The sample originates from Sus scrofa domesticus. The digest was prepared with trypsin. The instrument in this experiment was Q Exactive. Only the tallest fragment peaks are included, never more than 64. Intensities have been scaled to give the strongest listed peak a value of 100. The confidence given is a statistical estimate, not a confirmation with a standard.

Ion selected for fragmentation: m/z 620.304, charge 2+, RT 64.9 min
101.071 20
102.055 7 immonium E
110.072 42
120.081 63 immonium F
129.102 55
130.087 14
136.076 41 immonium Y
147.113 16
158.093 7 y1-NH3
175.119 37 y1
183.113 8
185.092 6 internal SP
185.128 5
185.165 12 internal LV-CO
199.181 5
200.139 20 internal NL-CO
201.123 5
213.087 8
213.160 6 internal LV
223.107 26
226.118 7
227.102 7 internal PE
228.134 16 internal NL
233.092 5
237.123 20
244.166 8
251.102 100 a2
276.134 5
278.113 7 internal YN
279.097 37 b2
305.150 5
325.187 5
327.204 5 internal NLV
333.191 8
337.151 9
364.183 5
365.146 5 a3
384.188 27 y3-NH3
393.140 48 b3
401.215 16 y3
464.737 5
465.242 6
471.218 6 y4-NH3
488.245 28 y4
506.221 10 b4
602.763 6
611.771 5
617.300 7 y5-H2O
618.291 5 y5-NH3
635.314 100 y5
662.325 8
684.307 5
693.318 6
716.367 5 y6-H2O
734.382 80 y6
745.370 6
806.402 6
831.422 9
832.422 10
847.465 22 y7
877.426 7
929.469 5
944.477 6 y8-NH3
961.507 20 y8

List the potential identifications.
DYNLVFSPER
Confidence in the match: secure, 99%
Competing matches: nothing close

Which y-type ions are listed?
y1, y3, y4, y5, y6, y7 and y8.